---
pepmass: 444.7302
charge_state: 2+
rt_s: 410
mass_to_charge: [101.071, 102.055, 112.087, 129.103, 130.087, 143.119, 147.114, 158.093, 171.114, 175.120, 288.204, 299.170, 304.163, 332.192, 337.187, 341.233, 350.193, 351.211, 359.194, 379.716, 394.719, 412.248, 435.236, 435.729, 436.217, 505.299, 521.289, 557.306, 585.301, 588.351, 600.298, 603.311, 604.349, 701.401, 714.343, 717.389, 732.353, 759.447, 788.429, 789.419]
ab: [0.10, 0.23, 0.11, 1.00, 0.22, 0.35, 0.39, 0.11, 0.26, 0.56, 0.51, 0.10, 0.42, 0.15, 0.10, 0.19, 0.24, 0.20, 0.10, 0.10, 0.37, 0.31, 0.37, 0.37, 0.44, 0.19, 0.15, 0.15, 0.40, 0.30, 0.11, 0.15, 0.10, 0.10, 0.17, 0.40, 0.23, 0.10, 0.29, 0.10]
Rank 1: RELGEER
Probability: 90%
Modified residues: none
Elemental formula: C35H61N13O14
Calculated monoisotopic mass: 887.4461 Da
Precursor error: -0.3 ppm
Backbone bonds with an ion: 4 of 6
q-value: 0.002
Protein match: Adenine-specific DNA methylase, contains a Zn-ribbon domain (SAMN02745219_00716, A0A1M6CPJ4)
Precursor neutral mass: 887.446 Da
Order not shown by the fragments: L3-E5
Fragment annotation:
175.120,y1
436.217,precursor-NH3^2+
304.163,y2
585.301,b5
435.729,precursor-H2O^2+
732.353,y6
102.055,Imm-E
714.343,b6
557.306,a5
603.311,y5
112.087,Imm-R-NH3
158.093,y1-NH3

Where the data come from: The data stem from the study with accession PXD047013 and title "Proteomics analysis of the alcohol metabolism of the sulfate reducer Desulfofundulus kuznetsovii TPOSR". The specimen is from Desulfofundulus sp. TPOSR. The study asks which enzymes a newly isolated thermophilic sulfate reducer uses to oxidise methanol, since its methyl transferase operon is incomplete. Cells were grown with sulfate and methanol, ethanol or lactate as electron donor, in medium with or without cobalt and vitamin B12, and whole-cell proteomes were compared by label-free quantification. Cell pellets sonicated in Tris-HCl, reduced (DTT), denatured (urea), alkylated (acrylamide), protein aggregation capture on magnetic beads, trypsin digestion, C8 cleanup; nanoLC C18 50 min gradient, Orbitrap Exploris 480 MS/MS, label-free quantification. Conditions of this sample: strain: TPOSR (DSM 110707); genome: GCF_011393055.1; material: cells; treatment: methanol (20 mM) as electron donor; time: mid-exponential phase. Digestion protease: trypsin. Instrument: Orbitrap Exploris 480; fragmentation: HCD.